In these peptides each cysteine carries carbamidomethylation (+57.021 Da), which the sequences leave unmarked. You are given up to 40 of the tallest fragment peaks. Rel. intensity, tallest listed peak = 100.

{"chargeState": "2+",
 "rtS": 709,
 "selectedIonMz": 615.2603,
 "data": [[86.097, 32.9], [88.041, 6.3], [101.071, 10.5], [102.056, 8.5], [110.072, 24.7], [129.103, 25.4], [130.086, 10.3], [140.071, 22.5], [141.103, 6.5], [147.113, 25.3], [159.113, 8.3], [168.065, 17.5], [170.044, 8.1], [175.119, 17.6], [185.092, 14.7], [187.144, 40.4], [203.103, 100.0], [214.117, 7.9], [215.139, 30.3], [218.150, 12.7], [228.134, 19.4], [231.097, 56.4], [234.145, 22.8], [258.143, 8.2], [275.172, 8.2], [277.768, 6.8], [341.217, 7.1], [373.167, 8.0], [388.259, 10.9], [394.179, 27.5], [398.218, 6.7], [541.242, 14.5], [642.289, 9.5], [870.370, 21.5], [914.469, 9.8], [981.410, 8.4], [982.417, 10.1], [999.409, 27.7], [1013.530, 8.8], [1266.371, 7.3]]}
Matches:
1. TEEGGNTFCSK (prob. 99%)
Modifications: only the fixed ones
Elemental formula: C49H76N14O21S
Calculated monoisotopic mass: 1228.5030 Da
Order not fixed by the main ion series: T1-E2, G4-N6
Assignments: 102.056 (immonium E); 129.103 (y(1)-H2O); 130.086 (y(1)-NH3); 147.113 (y(1)); 203.103 (a(2)); 231.097 (b(2)); 234.145 (y(2)); 394.179 (y(3)); 541.242 (y(4)); 642.289 (y(5)); 870.370 (y(8)); 981.410 (y(9)-H2O); 982.417 (y(9)-H2O 13C); 999.409 (y(9))

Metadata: Digestion: trypsin. Ions fragmented via HCD.